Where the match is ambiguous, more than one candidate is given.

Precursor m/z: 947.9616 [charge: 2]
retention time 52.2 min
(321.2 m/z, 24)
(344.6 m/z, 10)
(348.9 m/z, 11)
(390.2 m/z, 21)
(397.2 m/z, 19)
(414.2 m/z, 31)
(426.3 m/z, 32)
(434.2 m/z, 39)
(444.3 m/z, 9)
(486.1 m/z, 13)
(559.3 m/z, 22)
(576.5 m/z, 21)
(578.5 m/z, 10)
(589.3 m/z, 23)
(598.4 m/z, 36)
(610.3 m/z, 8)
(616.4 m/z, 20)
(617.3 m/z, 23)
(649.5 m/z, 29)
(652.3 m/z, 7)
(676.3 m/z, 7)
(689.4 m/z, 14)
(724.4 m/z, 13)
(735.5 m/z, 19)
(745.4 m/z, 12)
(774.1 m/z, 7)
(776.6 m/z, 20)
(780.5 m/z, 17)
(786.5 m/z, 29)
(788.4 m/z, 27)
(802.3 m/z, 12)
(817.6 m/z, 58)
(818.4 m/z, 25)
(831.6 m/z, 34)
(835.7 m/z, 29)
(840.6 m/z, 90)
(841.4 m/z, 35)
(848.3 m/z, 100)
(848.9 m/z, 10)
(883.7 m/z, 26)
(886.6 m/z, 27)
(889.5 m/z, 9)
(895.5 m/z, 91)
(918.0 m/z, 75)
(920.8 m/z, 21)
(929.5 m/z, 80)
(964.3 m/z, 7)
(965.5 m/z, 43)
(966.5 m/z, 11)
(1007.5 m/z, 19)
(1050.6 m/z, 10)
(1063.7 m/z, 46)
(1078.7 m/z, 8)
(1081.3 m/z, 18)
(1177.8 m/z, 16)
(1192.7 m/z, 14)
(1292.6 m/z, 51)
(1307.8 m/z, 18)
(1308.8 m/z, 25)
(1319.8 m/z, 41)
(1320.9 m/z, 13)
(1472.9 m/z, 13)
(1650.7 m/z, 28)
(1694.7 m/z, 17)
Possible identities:
1. TVDGSKDEVFQIGEQSR (confidence 0.99)
Formula: C79H127N23O31
Intensity explained: 26%
Taxon: Bacillus subtilis
Measured neutral mass: 1893.909 Da
Peak annotations:
m/z 390.2: y3
m/z 576.5: y5
m/z 689.4: y6
m/z 817.6: y7
m/z 964.3: y8
m/z 1063.7: y9
m/z 1192.7: y10
m/z 1307.8: y11
m/z 1694.7: y15
m/z 848.3: y15²⁺
m/z 1078.7: b10
m/z 1319.8: b12
m/z 559.3: y5-NH3
m/z 1050.6: a10
m/z 818.4: y7 M+1
m/z 1320.9: b12 M+1

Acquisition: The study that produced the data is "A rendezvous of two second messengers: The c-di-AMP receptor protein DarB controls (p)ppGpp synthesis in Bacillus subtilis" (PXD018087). Derived from Bacillus subtilis subsp. subtilis str. 168. The sample: strain: 168; material: affinity pull-down eluate; extract: SDS-PAGE gel band, in-gel trypsin digest. Proteolytic enzyme: trypsin. Fragment ions were generated by CID. MS2 resolution: low (0.5 m/z tolerance).